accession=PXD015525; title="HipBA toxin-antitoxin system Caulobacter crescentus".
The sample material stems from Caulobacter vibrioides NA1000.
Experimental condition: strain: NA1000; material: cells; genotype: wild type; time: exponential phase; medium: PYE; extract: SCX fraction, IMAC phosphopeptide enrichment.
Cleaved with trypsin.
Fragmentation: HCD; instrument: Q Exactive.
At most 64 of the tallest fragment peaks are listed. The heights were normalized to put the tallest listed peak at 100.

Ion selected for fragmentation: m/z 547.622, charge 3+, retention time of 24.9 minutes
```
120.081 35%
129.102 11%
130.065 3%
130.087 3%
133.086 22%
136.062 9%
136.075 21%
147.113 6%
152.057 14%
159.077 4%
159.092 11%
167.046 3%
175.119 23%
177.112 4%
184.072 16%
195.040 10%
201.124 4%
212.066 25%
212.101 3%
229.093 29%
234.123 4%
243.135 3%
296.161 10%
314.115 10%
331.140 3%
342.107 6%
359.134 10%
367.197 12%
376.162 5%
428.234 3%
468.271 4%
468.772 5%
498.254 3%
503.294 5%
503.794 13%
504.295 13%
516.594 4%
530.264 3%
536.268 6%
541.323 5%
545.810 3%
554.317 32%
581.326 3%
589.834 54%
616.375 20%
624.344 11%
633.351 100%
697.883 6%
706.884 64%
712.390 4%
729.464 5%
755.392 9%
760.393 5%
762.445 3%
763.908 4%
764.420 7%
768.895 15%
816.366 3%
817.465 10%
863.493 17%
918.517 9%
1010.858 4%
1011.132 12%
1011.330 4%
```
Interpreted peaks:
175.119 y1
468.271 y7^2
503.794 y8^2
554.317 y9^2
589.834 y10^2
633.351 y11^2
706.884 y12^2
763.908 y13^2
229.093 b2
376.162 b3
428.234 y3-NH3
541.323 y4-NH3
817.465 y6-NH3
918.517 y7-NH3
581.326 y10-NH3^2
624.344 y11-H2O^2
697.883 y12-H2O^2
755.392 y13-NH3^2
212.066 b2-NH3
359.134 b3-NH3
159.077 internal-SA
120.081 immonium F
136.075 immonium Y
504.295 y8^2 13C
Shortlist: {"NNFSATATYLLNRR": "99%"}
Mods: none | Chemical formula: C71H113N23O22 | Share of listed intensity explained: 62% | Taxon: Caulobacter vibrioides | Observed mass: 1639.844 Da | Residues whose order the peaks leave open: T8-R13